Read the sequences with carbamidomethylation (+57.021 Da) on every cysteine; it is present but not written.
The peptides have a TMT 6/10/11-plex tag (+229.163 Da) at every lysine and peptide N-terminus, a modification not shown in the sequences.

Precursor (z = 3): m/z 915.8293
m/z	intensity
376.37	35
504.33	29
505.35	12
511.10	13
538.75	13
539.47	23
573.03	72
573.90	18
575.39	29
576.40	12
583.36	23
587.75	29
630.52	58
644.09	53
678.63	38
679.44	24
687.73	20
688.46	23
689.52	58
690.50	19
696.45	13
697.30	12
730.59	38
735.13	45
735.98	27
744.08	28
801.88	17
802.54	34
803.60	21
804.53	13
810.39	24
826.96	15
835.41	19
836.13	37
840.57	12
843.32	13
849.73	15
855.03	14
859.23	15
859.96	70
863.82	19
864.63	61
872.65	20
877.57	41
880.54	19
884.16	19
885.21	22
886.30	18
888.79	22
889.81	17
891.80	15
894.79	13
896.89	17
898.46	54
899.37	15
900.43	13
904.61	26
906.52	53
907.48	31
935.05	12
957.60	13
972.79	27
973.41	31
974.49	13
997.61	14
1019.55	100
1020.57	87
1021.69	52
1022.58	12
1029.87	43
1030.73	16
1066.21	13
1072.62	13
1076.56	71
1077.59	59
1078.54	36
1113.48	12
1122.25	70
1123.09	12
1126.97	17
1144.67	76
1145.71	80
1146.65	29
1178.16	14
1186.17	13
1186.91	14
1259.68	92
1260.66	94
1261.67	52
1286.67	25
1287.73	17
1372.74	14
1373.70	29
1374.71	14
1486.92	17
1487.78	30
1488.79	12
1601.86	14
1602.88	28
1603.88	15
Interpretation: ELMM[+15.9949]GVLGPLSIDPNMLNAQK, low, 50% / ELM[+15.9949]MGVLGPLSIDPNMLNAQK, low, 45%
From protein: Microtubule-actin cross-linking factor 1, isoforms 1/2/3/4/5 (MACF1, Q9UPN3)
Neutral mass: 2744.466 Da
Ion assignments (best match): b7 (1019.55), y9 (1259.68), y8 (1144.67), y8²⁺ (573.03), b8 (1076.56), b8 iso1 (1077.59), y9²⁺ (630.52), y4 (689.52), b10²⁺ (644.09), b6 (906.52), b12-H2O²⁺ (735.13), y11²⁺ (730.59), y1 (376.37), y5 (802.54), b6 iso1 (907.48), y2 (504.33), y3 (575.39), b11 (1373.70), b12²⁺ (744.08), b16²⁺ (972.79), b10 (1286.67), y5 iso1 (803.60), b11²⁺ (687.73), y4 iso1 (690.50), y13²⁺ (835.41), b12 (1486.92), b10 iso1 (1287.73), b11 iso1 (1374.71), y10 (1372.74), b13 (1601.86), y2 iso1 (505.35), y3 iso1 (576.40)

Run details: Sampled organism(s): Homo sapiens. Conditions of this sample: fraction: 5. Enzyme: trypsin. These are CID spectra acquired on Orbitrap Fusion Lumos. Fragment m/z values are accurate only to about 0.5.